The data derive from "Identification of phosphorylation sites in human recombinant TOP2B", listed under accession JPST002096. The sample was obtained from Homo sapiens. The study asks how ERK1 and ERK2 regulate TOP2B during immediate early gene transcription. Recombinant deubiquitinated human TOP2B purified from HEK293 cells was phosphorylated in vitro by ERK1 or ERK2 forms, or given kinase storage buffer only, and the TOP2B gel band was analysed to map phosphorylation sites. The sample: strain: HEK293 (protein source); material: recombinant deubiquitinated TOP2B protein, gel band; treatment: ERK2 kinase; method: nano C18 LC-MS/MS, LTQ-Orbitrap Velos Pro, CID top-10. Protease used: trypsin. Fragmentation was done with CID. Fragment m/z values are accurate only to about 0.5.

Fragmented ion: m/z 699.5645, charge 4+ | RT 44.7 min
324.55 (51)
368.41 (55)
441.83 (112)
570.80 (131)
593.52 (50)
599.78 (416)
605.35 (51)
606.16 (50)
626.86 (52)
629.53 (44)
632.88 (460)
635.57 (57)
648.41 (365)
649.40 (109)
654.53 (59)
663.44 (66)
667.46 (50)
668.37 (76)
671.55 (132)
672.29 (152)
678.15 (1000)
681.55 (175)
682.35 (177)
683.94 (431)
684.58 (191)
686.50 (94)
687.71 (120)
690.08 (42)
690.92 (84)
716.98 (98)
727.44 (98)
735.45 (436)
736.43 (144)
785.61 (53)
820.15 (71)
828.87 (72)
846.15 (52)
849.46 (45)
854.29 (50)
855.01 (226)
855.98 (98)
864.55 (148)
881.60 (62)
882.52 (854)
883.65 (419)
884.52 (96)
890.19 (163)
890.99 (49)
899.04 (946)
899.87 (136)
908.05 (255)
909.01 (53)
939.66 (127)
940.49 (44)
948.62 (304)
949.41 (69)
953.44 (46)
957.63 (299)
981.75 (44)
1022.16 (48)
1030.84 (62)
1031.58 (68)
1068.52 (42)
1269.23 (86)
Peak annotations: 648.41 is y6+, 735.45 is y7+, 368.41 is y7++, 882.52 is y8+, 441.83 is y8++, 981.75 is y9+, 1068.52 is y10+, 671.55 is y13++, 605.35 is b6+, 785.61 is b14++, 828.87 is b15++, 908.05 is b17++, 957.63 is b18++, 899.04 is b17-H2O++, 948.62 is b18-H2O++, 864.55 is b16++ or y8-H2O+, 649.40 is y6+ M+1, 736.43 is y7+ M+1, 883.65 is y8+ M+1
Call: SEDDSAKFDSNEEDSASVFSPSFGLK - fairly confident, 90%
Modified residues: none; Calculated mass: 2794.2093 Da; Error: +7.0 ppm; Matched intensity: 45%; Bond coverage: 9 of 25; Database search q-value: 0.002; From protein: DNA topoisomerase 2-beta (TOP2B, Q02880); Position in protein: 1457-1482; Taxon: Homo sapiens; Precursor neutral mass: 2794.229 Da